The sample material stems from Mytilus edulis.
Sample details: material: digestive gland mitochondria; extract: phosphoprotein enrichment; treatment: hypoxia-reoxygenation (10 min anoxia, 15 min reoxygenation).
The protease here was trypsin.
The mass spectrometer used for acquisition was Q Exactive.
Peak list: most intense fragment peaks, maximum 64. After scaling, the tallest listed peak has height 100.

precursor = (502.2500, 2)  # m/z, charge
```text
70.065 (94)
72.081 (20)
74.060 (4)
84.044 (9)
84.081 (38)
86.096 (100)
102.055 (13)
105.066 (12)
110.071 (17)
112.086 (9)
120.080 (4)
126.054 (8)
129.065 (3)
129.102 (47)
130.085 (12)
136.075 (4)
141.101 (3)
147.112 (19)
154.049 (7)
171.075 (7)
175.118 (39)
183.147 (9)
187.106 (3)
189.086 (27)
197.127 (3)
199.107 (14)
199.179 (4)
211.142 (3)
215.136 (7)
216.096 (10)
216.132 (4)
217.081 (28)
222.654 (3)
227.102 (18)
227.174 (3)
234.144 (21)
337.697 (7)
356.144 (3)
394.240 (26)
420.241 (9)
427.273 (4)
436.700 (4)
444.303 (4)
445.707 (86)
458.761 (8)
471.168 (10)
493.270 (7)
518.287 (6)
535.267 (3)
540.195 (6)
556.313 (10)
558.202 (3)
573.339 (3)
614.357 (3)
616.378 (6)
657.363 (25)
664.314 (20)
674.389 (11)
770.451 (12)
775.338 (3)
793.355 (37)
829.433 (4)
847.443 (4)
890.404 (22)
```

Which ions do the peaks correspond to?
70.065 -> P immonium; 72.081 -> V immonium; 84.044 -> E-H2O immonium; 84.081 -> K-NH3 immonium; 86.096 -> L/I immonium; 102.055 -> E immonium; 129.102 -> y1-H2O+; 130.085 -> y1-NH3+; 147.112 -> y1+; 183.147 -> a2+; 187.106 -> int. SV; 199.107 -> int. PE-CO; 211.142 -> b2+; 216.132 -> y2-H2O+; 227.102 -> int. PE; 234.144 -> y2+; 356.144 -> int. PEE; 420.241 -> y4+; 436.700 -> y8-H2O++; 445.707 -> y8++; 471.168 -> int. PEED; 535.267 -> y5+; 558.202 -> int. PEEDS; 664.314 -> y6+; 775.338 -> y7-H2O+; 793.355 -> y7+; 890.404 -> y8+

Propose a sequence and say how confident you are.
LPEEDSVSK, very strong

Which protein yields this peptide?
SHC-transforming protein 3,SHC-transforming protein 2,SHC-transforming protein 1,SHC-transforming protein 4 (MEDL_68970, A0A8S3VJ02), residues 84 to 92.

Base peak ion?
The peak at m/z 86.096 is L/I immonium: the immonium ion of leucine or isoleucine.

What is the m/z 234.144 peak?
The ion y2+ accounts for m/z 234.144: the last 2 residues (SK), charge 1+.

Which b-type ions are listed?
b2.